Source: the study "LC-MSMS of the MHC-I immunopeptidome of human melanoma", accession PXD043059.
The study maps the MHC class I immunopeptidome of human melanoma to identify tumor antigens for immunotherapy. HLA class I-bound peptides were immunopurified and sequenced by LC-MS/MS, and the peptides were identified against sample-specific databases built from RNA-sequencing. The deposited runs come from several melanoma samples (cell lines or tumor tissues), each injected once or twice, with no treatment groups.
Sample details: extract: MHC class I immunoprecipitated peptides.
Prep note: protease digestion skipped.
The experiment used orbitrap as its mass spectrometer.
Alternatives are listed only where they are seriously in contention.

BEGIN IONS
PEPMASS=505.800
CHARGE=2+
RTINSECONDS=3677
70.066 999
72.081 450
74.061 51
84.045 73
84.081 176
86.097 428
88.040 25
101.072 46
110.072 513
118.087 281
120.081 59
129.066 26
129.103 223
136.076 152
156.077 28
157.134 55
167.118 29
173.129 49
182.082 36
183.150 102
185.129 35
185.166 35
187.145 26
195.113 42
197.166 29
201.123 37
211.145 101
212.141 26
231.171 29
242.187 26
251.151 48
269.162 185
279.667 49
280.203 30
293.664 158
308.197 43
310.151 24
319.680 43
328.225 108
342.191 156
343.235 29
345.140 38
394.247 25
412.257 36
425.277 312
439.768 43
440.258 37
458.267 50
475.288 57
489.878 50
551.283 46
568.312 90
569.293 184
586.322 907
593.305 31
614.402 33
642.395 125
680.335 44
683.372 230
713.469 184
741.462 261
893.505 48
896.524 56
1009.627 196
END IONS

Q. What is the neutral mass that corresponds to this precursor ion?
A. From (m/z − 1.00728) × 2 we get 1009.585 Da.

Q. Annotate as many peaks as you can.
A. 70.066 [immonium P]; 72.081 [immonium V]; 74.061 [immonium T]; 84.045 [immonium Q-NH3]; 84.081 [immonium K-NH3]; 86.097 [immonium L/I]; 88.040 [immonium D]; 101.072 [immonium Q]; 118.087 [y1]; 167.118 [internal-PP-CO]; 183.150 [internal-PL-CO]; 195.113 [internal-PP]; 211.145 [internal-PL]; 231.171 [y2]; 242.187 [b2]; 293.664 [b5++]; 308.197 [internal-PPL]; 328.225 [y3]; 342.191 [b6++]; 343.235 [b3]; 345.140 [internal-TDQ]; 425.277 [y4]; 458.267 [b4]; 568.312 [b5-H2O]; 569.293 [b5-NH3]; 586.322 [b5]; 683.372 [b6]; 893.505 [b8]

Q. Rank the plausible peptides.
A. KLTDQPPLV
Confidence: very high, 99%
Next best: none

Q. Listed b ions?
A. b2, b3, b4, b5, b6 and b8.

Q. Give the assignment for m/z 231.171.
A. It is y2 at m/z 231.171: the last 2 residues (LV), charge 1+.

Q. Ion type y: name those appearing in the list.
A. y1, y2, y3 and y4.